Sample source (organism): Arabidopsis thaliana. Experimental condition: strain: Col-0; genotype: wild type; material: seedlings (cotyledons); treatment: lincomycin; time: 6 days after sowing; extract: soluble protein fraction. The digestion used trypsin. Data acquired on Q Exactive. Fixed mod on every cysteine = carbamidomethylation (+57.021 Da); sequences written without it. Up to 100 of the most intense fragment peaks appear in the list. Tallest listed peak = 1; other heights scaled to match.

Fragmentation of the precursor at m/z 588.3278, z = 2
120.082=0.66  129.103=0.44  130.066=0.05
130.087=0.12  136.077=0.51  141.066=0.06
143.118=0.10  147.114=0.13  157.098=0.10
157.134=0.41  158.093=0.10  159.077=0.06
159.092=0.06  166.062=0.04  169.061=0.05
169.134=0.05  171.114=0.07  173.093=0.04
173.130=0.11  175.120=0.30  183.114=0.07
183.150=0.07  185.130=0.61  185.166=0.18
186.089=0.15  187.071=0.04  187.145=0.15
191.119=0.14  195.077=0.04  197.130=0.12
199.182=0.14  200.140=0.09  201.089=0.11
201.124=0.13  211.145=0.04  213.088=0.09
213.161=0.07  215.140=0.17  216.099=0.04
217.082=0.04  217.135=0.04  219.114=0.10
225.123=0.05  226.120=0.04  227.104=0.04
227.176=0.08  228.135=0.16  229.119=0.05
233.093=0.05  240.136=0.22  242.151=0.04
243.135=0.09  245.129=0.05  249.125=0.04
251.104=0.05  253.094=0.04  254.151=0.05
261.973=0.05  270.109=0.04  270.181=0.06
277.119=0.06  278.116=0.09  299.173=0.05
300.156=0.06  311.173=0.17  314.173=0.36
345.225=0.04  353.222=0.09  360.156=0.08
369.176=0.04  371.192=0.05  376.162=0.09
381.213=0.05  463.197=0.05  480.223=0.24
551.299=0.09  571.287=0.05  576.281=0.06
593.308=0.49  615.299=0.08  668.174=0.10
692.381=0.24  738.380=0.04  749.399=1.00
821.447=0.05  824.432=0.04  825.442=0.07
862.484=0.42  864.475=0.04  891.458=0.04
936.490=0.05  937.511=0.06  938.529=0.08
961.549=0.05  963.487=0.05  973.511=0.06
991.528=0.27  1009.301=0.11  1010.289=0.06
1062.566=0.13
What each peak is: 175.12 y1+ +R; 480.22 y3+ +SW(diox); 593.31 y4+ +L; 692.38 y5+ +V; 749.40 y6+ +G; 862.48 y7+ +L; 991.53 y8+ +E; 1062.57 y9+ +A; 185.13 b2+ +LA; 314.17 b3+ +E; 158.09 y1-NH3+; 376.16 y2-NH3+; 463.20 y3-NH3+; 576.28 y4-NH3+; 973.51 y8-H2O+; 157.13 a2+; 270.18 int. LGV; 300.16 int. ELG; 371.19 int. AELG; 159.09 imm(W)
What it could be:
* LAELGVLSW(diox)R - 0.90
Modified residues: dioxidation on W9
Molecular formula: C53H86N14O16
Theoretical neutral mass: 1174.6346 Da
Matched intensity: 40%
Bonds covered: 8 of 9
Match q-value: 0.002
Neutral mass: 1174.641 Da
Order not shown by the fragments: S8-W9